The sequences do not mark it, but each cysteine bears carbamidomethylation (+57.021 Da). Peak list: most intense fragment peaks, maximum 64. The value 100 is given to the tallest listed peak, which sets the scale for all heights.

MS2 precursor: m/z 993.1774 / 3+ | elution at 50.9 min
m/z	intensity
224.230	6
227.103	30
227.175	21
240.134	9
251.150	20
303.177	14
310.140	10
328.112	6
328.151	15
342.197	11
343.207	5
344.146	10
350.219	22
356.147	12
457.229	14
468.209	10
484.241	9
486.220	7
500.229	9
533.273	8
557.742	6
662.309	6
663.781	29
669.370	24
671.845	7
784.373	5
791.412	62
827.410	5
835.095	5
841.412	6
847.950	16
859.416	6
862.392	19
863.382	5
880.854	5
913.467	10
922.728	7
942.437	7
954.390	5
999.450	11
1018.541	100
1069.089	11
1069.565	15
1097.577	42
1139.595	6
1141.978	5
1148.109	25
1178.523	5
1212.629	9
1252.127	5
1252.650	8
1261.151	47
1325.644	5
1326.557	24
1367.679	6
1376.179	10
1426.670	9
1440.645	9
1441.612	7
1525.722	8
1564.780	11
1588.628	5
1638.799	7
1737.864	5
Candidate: IIDDPETGTPLMIPAAPQRYEPAGTPAR
Estimated confidence: firm, 99%
Theoretical neutral mass: 2976.5015 Da
Share of listed intensity explained: 62%
Bonds covered: 14 of 27
Observed mass: 2976.510 Da
Order taken from the database: G8-T9, P10-L11, P14-A15, P17-E21, P22-T25, P26-R28
Fragment ions:
| m/z | ion |
|---|---|
| 343.21 | y3 |
| 669.37 | y7 |
| 671.85 | y12 2+ |
| 791.41 | y15 2+ |
| 847.95 | y16 2+ |
| 913.47 | y17 2+ |
| 1018.54 | y19 2+ |
| 1097.58 | y21 2+ |
| 1148.11 | y22 2+ |
| 1212.63 | y23 2+ |
| 1261.15 | y24 2+ |
| 1376.18 | y26 2+ |
| 227.18 | b2 |
| 342.20 | b3 |
| 457.23 | b4 |
| 784.37 | b7 |
| 942.44 | b9 |
| 1564.78 | b15 |
| 1325.64 | y12-NH3 |
| 1139.60 | y22-NH3 2+ |
| 1252.13 | y24-H2O 2+ |
| 1252.65 | y24-NH3 2+ |
| 1367.68 | y26-NH3 2+ |
| 227.10 | internal PE |
| 240.13 | internal PAA |
| 310.14 | internal PET-H2O |
| 328.11 | internal DDP |
| 328.15 | internal PET |
| 344.15 | internal IDD |
| 486.22 | internal PETGT |

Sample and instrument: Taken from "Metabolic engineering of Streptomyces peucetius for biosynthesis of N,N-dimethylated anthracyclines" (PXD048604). Sampled organism(s): Streptomyces peucetius subsp. caesius. The proteins were cleaved with trypsin. Measured on Q Exactive HF (HCD).